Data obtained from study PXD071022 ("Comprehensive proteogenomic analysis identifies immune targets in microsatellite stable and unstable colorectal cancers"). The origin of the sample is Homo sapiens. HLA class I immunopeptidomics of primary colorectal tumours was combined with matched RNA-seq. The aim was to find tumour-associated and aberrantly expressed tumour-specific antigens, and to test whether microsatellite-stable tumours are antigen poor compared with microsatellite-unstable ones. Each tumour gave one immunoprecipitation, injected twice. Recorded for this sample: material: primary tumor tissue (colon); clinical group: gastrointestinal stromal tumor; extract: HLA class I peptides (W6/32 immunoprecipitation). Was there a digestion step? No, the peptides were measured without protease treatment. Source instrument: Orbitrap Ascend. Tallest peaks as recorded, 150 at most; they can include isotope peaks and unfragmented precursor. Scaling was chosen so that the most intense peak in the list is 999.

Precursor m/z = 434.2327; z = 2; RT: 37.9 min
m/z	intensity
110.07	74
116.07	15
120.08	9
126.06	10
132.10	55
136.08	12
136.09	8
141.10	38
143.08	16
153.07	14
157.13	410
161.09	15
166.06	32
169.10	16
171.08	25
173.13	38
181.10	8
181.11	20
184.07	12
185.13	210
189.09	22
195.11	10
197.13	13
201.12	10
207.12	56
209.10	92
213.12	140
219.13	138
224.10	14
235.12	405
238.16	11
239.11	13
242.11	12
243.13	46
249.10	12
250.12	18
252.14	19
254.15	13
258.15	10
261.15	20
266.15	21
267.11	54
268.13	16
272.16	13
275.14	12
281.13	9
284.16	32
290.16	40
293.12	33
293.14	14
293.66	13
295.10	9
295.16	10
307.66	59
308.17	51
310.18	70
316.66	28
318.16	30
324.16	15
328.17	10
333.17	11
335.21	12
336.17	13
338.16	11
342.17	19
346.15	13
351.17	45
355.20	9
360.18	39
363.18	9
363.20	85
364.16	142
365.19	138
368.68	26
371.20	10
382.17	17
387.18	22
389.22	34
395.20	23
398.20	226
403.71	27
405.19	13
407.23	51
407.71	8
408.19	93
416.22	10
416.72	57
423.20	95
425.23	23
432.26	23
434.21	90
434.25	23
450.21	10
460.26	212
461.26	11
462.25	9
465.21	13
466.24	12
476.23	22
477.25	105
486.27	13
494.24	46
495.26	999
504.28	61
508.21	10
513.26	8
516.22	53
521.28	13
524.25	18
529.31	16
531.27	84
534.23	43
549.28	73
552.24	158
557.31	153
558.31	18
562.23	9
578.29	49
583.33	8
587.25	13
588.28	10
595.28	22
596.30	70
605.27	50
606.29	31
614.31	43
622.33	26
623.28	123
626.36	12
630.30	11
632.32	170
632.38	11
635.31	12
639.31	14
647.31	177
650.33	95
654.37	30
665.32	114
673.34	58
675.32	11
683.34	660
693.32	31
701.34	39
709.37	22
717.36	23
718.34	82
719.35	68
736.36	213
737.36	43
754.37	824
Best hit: IASTPHEL
Estimated confidence: 0.99
Modified residues: none
Bond coverage: 7 of 7
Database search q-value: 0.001
Source protein: Collagen alpha-2(VI) chain (COL6A2, P12110)
Neutral mass: 866.451 Da
Order not fixed by the main ion series: none
Fragment ions: 132.10 y1 | 261.15 y2 | 398.20 y3 | 495.26 y4 | 596.30 y5 | 683.34 y6 | 754.37 y7 | 185.13 b2 | 272.16 b3 | 736.36 b7 | 368.68 b7(2+) | 243.13 y2-18 | 477.25 y4-18 | 578.29 y5-18 | 665.32 y6-18 | 333.17 y6-18(2+) | 254.15 b3-18 | 355.20 b4-18 | 295.16 b6-18(2+) | 157.13 a2 | 425.23 p-18(2+) | 161.09 internal ST-28 | 171.08 internal ST-18 | 189.09 internal ST | 207.12 internal PH-28 | 235.12 internal PH | 239.11 internal HE-28 | 249.10 internal HE-18 | 267.11 internal HE | 318.16 internal TPH-18 | 336.17 internal TPH | 346.15 internal PHE-18 | 364.16 internal PHE | 423.20 internal STPH | 465.21 internal TPHE | 110.07 H immonium | 737.36 b7 M+1